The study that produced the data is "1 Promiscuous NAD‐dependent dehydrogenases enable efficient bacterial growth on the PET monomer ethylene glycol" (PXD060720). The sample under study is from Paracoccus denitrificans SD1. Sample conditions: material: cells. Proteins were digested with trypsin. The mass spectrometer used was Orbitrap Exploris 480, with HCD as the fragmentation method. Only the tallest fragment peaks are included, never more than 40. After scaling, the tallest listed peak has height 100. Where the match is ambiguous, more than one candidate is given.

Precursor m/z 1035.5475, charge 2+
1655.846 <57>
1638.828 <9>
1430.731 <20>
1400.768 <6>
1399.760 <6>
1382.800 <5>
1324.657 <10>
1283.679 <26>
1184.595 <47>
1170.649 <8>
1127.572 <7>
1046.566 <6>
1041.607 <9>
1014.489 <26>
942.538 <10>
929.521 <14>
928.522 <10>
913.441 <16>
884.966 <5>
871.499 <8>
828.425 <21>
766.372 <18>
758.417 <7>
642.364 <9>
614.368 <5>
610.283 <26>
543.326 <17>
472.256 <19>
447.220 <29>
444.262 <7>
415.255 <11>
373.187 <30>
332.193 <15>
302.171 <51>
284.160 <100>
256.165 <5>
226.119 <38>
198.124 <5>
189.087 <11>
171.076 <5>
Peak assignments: [(332.193, "y3 +GQK"), (447.220, "y4 +N(deam)"), (610.283, "y5 +Y"), (766.372, "y7 +GV"), (913.441, "y8 +F"), (1014.489, "y9 +T"), (1127.572, "y10 +L"), (1184.595, "y11 +G"), (1430.731, "y13 +FV"), (1655.846, "y15 +PQ"), (828.425, "y15^2"), (884.966, "y16^2 +L"), (189.087, "b2 +ST"), (302.171, "b3 +I"), (415.255, "b4 +L"), (1638.828, "y15-NH3"), (171.076, "b2-H2O"), (284.160, "b3-H2O"), (198.124, "internal PQ-CO"), (226.119, "internal PQ"), (373.187, "internal PQF"), (472.256, "internal PQFV"), (642.364, "internal PQFVGL")]
First choice: STILPQFVGLTFGVYN(deam)GQK, secure, 99%
Mods: deamidation on N16; Chemical formula: C97H148N22O28; Precursor mass error: -1.4 ppm; Backbone bonds with an ion: 12 of 18; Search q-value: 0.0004; Protein's organism: Paracoccus denitrificans; Observed mass: 2069.080 Da